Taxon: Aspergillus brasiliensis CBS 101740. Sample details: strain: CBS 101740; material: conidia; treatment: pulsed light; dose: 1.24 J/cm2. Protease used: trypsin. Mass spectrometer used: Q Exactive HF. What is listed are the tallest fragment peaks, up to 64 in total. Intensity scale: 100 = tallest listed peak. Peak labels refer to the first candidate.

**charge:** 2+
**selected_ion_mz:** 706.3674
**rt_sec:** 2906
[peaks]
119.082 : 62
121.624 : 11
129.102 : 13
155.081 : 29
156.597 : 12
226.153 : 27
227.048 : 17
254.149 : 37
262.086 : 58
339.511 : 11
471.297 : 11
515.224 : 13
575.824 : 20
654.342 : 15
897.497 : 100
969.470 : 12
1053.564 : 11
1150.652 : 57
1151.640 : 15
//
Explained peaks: y4 (471.297), y8 (897.497), y11 +PGV (1150.652), y11^2+ (575.824), b2 +TC[Carbamidomethyl] (262.086), b5 +PGV (515.224), y1-H2O (129.102), y2-H2O (226.153), internal PG (155.081), internal PGV (254.149), internal PSELLN (654.342)
Leading candidate: TC[Carbamidomethyl]PGVPSELLNPK - 90%
Modified residues: carbamidomethylation on C2
Elemental formula: C61H102N16O20S
Precursor error: +1.8 ppm
Bonds covered: 3 of 12
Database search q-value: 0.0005
Source protein: Phosphoenolpyruvate carboxykinase (ATP) (ASPBRDRAFT_166695, A0A1L9V113)
Residues: 545-557
Taxon: Aspergillus brasiliensis
Order taken from the database: T1-C2, P3-V5, P6-L9, L10-K13